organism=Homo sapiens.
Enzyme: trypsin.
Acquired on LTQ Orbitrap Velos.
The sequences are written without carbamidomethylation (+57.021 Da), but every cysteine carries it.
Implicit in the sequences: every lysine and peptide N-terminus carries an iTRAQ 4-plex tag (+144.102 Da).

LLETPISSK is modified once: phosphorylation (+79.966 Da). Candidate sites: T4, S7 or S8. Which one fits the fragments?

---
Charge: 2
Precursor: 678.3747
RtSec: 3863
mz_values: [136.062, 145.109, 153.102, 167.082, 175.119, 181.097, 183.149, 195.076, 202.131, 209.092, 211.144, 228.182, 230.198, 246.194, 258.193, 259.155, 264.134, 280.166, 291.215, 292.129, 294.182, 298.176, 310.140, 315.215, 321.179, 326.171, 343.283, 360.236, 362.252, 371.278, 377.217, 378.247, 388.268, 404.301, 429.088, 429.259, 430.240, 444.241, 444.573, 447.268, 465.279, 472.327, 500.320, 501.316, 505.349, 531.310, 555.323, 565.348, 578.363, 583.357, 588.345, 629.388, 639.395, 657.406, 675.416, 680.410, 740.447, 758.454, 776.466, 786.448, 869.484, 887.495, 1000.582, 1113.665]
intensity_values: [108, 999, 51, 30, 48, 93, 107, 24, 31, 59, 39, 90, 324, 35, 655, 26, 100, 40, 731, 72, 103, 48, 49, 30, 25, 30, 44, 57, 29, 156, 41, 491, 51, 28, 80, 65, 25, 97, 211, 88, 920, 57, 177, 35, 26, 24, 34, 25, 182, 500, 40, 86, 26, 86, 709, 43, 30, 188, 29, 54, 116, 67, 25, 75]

With the modification at T4, the peptide reads LLET[Phospho]PISSK. Looking at y_3 at 465.279, y_4 at 578.363 and y_5 at 675.416, the match is with T4, not with S7. The ion evidence from y_2 at 378.247, y_3 at 465.279 and y_5 at 675.416 matches a modified T4 and not a modification on S8.

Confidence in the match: 99%
Fragment ions: 145.109 [intact tag] | 183.149 [int. PI-CO] | 211.144 [int. PI] | 230.198 [a_1] | 258.193 [b_1] | 280.166 [int. PIS-H2O] | 291.215 [y_1] | 298.176 [int. PIS] | 343.283 [a_2] | 360.236 [y_2-H2O] | 371.278 [b_2] | 378.247 [y_2] | 447.268 [y_3-H2O] | 465.279 [y_3] | 472.327 [a_3] | 500.320 [b_3] | 501.316 [b_3 M+1] | 578.363 [y_4] | 583.357 [b_4-H3PO4] | 629.388 [precursor-H3PO4^2] | 657.406 [y_5-H2O] | 675.416 [y_5] | 680.410 [b_5-H3PO4] | 758.454 [y_6-H3PO4] | 887.495 [y_7-H3PO4] | 1000.582 [y_8-H3PO4]